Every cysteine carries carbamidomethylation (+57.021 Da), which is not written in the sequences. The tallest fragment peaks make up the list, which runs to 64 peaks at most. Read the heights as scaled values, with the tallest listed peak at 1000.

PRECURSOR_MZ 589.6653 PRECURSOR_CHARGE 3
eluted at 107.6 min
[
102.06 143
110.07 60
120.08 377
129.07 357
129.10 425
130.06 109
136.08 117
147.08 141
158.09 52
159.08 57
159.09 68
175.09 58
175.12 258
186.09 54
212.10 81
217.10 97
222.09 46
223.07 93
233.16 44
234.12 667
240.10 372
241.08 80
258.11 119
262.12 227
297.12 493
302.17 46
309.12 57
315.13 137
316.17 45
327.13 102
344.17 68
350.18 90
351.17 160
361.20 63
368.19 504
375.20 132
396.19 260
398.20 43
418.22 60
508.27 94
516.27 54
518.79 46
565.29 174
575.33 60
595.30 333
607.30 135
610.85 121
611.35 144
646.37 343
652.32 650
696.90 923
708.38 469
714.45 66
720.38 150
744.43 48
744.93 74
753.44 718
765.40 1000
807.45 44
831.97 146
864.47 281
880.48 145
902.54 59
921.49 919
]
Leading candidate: NFLTAAIRPHGIFGPR (firm)
Mods: none | Formula: C82H127N25O19 | Precursor mass error: +0.0 ppm | From protein: Sterol-4-alpha-carboxylate 3-dehydrogenase, decarboxylating (Nsdhl, Q9R1J0) | Location: 181-196 | Measured neutral mass: 1765.974 Da
Explained peaks: 110.07 [imm. H] | 120.08 [imm. F] | 158.09 [y(1)-NH3] | 175.12 [y(1)] | 234.12 [a(2)] | 262.12 [b(2)] | 375.20 [b(3)] | 518.79 [y(9)^2+] | 575.33 [y(10)^2+] | 610.85 [y(11)^2+] | 611.35 [y(11)^2+ isotope] | 646.37 [y(6)] | 696.90 [y(13)^2+] | 744.43 [y(14)-H2O^2+] | 744.93 [y(14)-NH3^2+] | 753.44 [y(14)^2+] | 880.48 [y(8)]

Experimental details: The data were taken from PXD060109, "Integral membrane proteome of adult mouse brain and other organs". Source species: Mus musculus. The sample: genotype: wild type; material: kidney; extract: integral membrane fraction (carbonate-extracted); time: adult. Proteolytic enzyme: trypsin.